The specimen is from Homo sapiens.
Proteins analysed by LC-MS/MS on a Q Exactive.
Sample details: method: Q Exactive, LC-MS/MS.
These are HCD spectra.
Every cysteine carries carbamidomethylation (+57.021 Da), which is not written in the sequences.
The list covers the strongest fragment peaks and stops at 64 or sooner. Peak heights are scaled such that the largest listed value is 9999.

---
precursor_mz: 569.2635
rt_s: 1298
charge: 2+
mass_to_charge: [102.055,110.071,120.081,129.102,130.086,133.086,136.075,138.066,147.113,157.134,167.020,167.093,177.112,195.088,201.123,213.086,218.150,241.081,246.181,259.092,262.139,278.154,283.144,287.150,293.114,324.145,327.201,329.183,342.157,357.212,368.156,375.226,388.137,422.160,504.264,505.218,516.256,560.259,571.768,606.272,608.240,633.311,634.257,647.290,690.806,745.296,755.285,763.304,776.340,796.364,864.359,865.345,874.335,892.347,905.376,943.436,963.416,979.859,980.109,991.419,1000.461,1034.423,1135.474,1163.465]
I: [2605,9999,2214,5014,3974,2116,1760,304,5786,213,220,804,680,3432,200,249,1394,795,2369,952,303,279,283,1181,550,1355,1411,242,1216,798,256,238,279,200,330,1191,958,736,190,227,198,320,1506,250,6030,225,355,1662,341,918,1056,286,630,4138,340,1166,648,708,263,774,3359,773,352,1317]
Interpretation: HGFYEEEVK (very strong, 99%)
Mods: none
Monoisotopic mass: 1136.5138 Da
Precursor mass error: -1.2 ppm
Explained intensity: 73%
Bonds covered: 8 of 8
From protein: Ethylmalonyl-CoA decarboxylase (ECHDC1, Q9NTX5)
Location: 36-44
Organism: Homo sapiens
Precursor neutral mass: 1136.512 Da
Order not fixed by the main ion series: none
Peak assignments:
102.055 → Imm-E
110.071 → Imm-H
120.081 → Imm-F
129.102 → y1-H2O
130.086 → y1-NH3
136.075 → Imm-Y
147.113 → y1
167.093 → a2
195.088 → b2
241.081 → internal-EE-H2O
246.181 → y2
259.092 → internal-EE
293.114 → internal-YE
324.145 → b3-H2O
342.157 → b3
357.212 → y3-H2O
375.226 → y3
388.137 → internal-EEE
504.264 → y4
505.218 → b4
560.259 → p-H2O^2
633.311 → y5
634.257 → b5
745.296 → b6-H2O
763.304 → b6
796.364 → y6
874.335 → b7-H2O
892.347 → b7
943.436 → y7
963.416 → a8
991.419 → b8
1000.461 → y8